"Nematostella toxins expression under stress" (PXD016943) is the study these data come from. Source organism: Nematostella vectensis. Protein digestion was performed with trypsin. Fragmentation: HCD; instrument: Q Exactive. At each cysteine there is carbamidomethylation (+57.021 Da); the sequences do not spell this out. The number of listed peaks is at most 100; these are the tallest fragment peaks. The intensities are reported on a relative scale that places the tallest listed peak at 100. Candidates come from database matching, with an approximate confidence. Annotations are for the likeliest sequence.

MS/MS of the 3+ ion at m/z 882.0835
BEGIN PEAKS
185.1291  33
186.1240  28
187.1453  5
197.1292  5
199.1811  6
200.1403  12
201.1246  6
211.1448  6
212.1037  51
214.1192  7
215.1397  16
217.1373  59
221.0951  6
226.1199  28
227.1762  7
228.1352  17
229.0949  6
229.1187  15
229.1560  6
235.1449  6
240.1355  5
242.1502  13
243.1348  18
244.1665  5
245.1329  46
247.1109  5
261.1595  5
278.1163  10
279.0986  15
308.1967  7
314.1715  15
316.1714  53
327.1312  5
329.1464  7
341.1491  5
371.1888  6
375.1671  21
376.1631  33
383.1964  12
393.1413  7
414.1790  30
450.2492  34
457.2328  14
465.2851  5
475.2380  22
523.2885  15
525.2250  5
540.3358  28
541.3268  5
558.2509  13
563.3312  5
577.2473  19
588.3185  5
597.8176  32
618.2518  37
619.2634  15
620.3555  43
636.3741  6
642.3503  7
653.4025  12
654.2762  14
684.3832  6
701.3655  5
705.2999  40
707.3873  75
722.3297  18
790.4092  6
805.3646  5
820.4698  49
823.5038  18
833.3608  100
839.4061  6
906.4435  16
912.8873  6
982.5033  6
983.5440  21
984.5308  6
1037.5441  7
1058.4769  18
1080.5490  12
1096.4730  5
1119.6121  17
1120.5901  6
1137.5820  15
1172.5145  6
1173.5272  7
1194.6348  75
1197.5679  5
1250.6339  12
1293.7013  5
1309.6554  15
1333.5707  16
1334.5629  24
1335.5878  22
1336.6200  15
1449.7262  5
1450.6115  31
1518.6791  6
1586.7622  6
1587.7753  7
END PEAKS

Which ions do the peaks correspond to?
b6 833.3608, y10 1194.6348, y6 707.3873, y7 820.4698, y5 620.3555, b5 705.2999, internal PQGGYD 618.2518, y3 450.2492, y10^2+ 597.8176, b12 1450.6115, b3 414.1790, b11 1335.5878, y8 983.5440, internal PNY 375.1671, b4 577.2473, b8 1058.4769, y16^2+ 906.4435, y11 1309.6554, b9^2+ 558.2509, y9-NH3 1080.5490, internal GGY 278.1163, internal GGYD 393.1413, y14 M+1 1587.7753, b10 M+1 1173.5272, b10 1172.5145, y14 1586.7622, b15^2+ 912.8873, y4 563.3312, internal DPN 327.1312, a6 805.3646

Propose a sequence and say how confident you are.
(ac)-AYHYQQPQGGYDPNYLSGIFQR (almost certain)

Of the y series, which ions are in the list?
y3, y4, y5, y6, y7, y8, y10, y11, y14 and y16.

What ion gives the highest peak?
The peak at m/z 833.3608 belongs to b6, i.e. the first 6 residues (AYHYQQ), charge 1+.

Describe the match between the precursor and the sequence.
By calculation the m/z is 882.0787, which means an error of +5.4 ppm.